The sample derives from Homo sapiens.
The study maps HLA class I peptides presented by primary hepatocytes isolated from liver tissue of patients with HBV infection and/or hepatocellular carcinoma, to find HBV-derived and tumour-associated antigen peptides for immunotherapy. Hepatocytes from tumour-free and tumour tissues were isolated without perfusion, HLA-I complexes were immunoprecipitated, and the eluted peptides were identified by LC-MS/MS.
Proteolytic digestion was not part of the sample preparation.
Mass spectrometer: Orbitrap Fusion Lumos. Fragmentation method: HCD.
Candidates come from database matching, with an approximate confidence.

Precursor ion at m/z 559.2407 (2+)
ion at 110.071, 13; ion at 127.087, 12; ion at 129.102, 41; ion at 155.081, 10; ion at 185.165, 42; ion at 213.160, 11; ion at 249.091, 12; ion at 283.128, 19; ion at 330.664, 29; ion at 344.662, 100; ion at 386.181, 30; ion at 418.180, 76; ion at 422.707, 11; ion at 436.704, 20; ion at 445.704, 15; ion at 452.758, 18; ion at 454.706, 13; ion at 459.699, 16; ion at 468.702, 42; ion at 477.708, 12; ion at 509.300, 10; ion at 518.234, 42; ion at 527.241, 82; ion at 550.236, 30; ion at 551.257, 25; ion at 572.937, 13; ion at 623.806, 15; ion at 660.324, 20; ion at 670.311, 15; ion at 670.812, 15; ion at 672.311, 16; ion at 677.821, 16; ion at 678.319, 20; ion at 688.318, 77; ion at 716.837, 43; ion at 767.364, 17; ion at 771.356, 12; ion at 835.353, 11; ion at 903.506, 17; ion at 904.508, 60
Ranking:
#1 RGYSSHM[Oxidation]TY - confident, 98%
Modifications: oxidation on M7 | Molecular formula: C47H68N14O16S | Matched intensity: 49% | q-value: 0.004 | Protein: Inositol polyphosphate 5-phosphatase K (INPP5K, Q9BT40) | Location: 298-306 | Species: Homo sapiens | Neutral mass: 1116.467 Da
Peak assignments: {"283.128": "y2", "551.257": "b5", "688.318": "b6", "344.662": "b6(2+)", "835.353": "b7", "418.180": "b7(2+)", "468.702": "b8(2+)", "670.311": "b6-H2O", "771.356": "b7-CH4SO", "459.699": "b8-H2O(2+)", "660.324": "a6", "527.241": "precursor-CH4SO(2+)", "550.236": "precursor-H2O(2+)", "110.071": "H immonium"}